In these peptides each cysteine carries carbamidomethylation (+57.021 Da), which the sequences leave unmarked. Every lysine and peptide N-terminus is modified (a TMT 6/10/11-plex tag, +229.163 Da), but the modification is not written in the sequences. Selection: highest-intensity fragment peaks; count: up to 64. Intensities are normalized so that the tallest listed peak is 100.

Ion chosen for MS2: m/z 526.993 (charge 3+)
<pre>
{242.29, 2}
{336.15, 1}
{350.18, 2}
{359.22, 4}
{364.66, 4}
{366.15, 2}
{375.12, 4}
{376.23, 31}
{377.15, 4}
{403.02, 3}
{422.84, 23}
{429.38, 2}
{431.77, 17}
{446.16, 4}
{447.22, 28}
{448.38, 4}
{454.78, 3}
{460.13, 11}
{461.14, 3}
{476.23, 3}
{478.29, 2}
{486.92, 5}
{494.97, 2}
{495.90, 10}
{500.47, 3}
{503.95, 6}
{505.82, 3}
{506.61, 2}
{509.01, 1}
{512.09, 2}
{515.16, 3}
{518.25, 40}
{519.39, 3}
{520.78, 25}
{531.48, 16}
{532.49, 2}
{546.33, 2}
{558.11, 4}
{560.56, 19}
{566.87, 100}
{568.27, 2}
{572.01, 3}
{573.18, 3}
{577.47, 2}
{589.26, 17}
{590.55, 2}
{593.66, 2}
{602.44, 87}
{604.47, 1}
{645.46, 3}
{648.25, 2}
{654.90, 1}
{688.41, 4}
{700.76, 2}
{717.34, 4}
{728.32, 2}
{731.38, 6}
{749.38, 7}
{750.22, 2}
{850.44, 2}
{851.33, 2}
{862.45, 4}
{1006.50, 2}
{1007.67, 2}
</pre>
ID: ALYATLQAAAK (confidence 0.99)
Explained intensity: 72%
Cleavages seen: 7 of 10
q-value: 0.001
Protein match: PNMA family member 8B (Pnma8b, G3X9N3)
Residues: 217-227
Observed mass: 1577.957 Da
Fragment annotation:
376.23  y1
447.22  y2
518.25  y3
589.26  y4
717.34  y5
648.25  b4
749.38  b5
375.12  b5++
862.45  b6
431.77  b6++
495.90  b7++
531.48  b8++
566.87  b9++
602.44  b10++
731.38  b5-H2O
366.15  b5-H2O++
422.84  b6-H2O++
377.15  y1 isotope
448.38  y2 isotope
519.39  y3 isotope
750.22  b5 isotope

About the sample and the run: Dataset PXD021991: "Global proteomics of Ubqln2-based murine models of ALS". Species in the dataset: Homo sapiens and Mus musculus. The sample: material: hippocampus; tmt channels: Ubqln2 knockout and wild type littermates mixed; method: TMT10-plex SPS-MS3, Orbitrap Fusion; fraction: 1. For digestion, trypsin was used. Tandem mass spectra were obtained by CID. Fragment m/z values are accurate only to about 0.5.